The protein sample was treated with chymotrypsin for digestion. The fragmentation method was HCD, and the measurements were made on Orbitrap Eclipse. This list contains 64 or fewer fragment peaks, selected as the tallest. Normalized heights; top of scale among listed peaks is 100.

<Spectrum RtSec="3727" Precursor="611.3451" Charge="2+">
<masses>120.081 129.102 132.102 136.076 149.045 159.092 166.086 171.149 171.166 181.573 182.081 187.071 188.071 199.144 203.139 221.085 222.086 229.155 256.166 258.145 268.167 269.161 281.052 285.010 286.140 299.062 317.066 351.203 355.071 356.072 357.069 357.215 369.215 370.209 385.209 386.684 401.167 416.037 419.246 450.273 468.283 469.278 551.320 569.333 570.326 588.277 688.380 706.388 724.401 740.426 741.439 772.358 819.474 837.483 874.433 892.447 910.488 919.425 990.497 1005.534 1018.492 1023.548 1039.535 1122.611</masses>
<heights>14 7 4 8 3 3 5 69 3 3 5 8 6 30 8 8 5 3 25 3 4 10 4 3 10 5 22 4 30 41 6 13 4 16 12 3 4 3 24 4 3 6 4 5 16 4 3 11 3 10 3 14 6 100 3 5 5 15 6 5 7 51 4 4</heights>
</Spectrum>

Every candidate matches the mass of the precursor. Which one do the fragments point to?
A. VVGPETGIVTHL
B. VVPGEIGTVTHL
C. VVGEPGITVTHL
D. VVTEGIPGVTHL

VVGEPGITVTHL, candidate C. Matched fragment ions of the b and y series: 9 for A, 9 for B, 13 for C and 7 for D.

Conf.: 99%
Ion assignments: 132.10 y1, 269.16 y2, 370.21 y3, 469.28 y4, 570.33 y5, 740.43 y7, 837.48 y8, 419.25 y8 2+, 1023.55 y10, 1122.61 y11, 199.14 b2, 256.17 b3, 385.21 b4, 819.47 y8-H2O, 1005.53 y10-H2O, 171.15 a2, 357.22 a4, 187.07 internal-GE, 268.17 internal-PGI, 286.14 internal-VGE, 369.22 internal-PGIT, 468.28 internal-PGITV, 569.33 internal-PGITVT